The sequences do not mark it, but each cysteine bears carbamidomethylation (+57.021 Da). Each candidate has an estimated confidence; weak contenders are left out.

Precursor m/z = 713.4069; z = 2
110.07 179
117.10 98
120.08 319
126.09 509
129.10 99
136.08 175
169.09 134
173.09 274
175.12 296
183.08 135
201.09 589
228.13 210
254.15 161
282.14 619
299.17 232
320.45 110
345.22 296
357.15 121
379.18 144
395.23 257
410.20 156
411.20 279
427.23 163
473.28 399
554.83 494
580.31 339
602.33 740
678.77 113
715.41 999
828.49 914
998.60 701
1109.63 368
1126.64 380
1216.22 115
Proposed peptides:
#1 EAVQK[+42.0106]LLEQGLR - very high
From protein: Fatty acid synthase (FASN, P49327)
Position in protein: 432-443
Species: Homo sapiens
Assignments:
- y1+, 175.12
- y3+, 345.22
- y4+, 473.28
- y5+, 602.33
- y6+, 715.41
- y7+, 828.49
- y8+, 998.60
- y9+, 1126.64
- b2+, 201.09
- y9-NH3+, 1109.63
- y9-H2O++, 554.83
- b2-H2O+, 183.08
- b3-H2O+, 282.14
- b4-H2O+, 410.20
- b5-H2O+, 580.31
- a2+, 173.09
- int. VQ, 228.13
- int. QK[+42.0106], 299.17
- K(ac)-NH3 immonium, 126.09

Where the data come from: Sample: Homo sapiens. Protease: trypsin. Tandem mass spectra were obtained on Q Exactive HF.